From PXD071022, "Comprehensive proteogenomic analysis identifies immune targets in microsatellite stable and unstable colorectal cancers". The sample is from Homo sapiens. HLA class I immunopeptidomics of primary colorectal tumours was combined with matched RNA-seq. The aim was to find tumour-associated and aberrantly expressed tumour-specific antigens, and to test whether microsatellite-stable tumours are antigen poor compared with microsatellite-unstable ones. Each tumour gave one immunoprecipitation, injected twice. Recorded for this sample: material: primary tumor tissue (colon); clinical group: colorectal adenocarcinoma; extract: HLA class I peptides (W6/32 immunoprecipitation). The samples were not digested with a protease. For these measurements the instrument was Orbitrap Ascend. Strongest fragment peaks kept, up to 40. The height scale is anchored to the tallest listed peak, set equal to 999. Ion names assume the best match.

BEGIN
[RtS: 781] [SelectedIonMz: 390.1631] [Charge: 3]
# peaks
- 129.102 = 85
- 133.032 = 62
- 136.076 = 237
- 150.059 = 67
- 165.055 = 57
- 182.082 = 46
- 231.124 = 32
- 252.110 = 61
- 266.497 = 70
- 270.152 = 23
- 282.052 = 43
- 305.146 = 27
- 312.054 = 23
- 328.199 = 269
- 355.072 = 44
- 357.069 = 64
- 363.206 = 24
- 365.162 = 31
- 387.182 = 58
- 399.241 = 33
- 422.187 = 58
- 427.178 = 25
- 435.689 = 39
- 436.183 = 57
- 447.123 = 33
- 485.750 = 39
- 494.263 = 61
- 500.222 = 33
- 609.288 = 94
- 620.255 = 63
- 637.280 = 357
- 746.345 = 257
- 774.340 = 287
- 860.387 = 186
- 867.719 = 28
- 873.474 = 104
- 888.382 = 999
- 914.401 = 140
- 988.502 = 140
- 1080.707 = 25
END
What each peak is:
y1 +M: 150.059
b4: 500.222
b5 +H: 637.280
b6 +H: 774.340
b7 +N: 888.382
b5-NH3: 620.255
b7-H2O++: 435.689
b7-NH3++: 436.183
a5: 609.288
a6: 746.345
a7: 860.387
NH internal: 252.110
Best match: DRNNHHNMM 99%
Calculated mass: 1167.4662 Da | Precursor mass error: +1.1 ppm | Backbone bonds with an ion: 5 of 8 | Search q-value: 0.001 | Protein: Phospholipid phosphatase 3 (PLPP3, O14495) | Organism: Homo sapiens | Neutral mass: 1167.467 Da | Residues whose order the peaks leave open: D1-N4